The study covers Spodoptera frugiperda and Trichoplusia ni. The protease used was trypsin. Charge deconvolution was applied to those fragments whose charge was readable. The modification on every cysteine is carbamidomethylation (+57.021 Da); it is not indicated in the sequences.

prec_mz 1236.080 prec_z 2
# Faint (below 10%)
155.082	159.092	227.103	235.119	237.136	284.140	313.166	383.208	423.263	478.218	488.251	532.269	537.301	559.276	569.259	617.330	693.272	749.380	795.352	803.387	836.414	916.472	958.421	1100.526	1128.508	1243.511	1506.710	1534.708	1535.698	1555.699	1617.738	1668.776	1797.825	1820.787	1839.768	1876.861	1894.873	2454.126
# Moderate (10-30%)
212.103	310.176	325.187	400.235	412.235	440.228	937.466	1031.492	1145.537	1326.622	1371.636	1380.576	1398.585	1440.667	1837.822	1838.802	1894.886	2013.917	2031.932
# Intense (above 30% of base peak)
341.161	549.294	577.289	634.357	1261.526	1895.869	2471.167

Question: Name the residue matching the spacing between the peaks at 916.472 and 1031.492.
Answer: That is a gap of 115.020, so it matches aspartate (D) (residue mass 115.027).

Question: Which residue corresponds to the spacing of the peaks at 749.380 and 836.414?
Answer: They sit 87.034 apart, and that matches serine (S) (residue mass 87.032).

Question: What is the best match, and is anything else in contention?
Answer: GPWVHPEIDNPEYTSDPNLYK
Confidence: confident

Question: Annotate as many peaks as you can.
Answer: b2 at 155.082, immonium W at 159.092, int(NP) at 212.103, int(PE) at 227.103, int(HP) at 235.119, int(VH) at 237.136, int(PW) at 284.140, y2 at 310.176, a3 at 313.166, int(PNL) at 325.187, b3 at 341.161, int(PWV) at 383.208, a4 at 412.235, y3 at 423.263, b4 at 440.228, int(PNLY) at 488.251, y4 at 537.301, a5 at 549.294, b5-H2O at 559.276, int(PEIDN) at 569.259, b5 at 577.289, y5-NH3 at 617.330, y5 at 634.357, int(PEYTSD) at 693.272, y6 at 749.380, b7 at 803.387, y7 at 836.414, b8 at 916.472, y8 at 937.466, b9 at 1031.492, y9 at 1100.526, b10-NH3 at 1128.508, b10 at 1145.537, y11 at 1326.622, b12 at 1371.636, y12 at 1440.667, a13 at 1506.710, b13 at 1534.708, b13 iso1 at 1535.698, y13 at 1555.699, b14-H2O at 1617.738, y14 at 1668.776, y15 at 1797.825, b16-NH3 at 1820.787, b16 at 1837.822, y16-H2O at 1876.861, y16 at 1894.873, y17-H2O at 2013.917, y17 at 2031.932, precursor at 2471.167

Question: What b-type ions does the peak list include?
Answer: b2, b3, b4, b5, b7, b8, b9, b10, b12, b13 and b16.

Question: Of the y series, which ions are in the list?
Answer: y2, y3, y4, y5, y6, y7, y8, y9, y11, y12, y13, y14, y15, y16 and y17.

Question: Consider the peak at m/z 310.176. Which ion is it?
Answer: m/z 310.176 is y2: the last 2 residues (YK), charge 1+.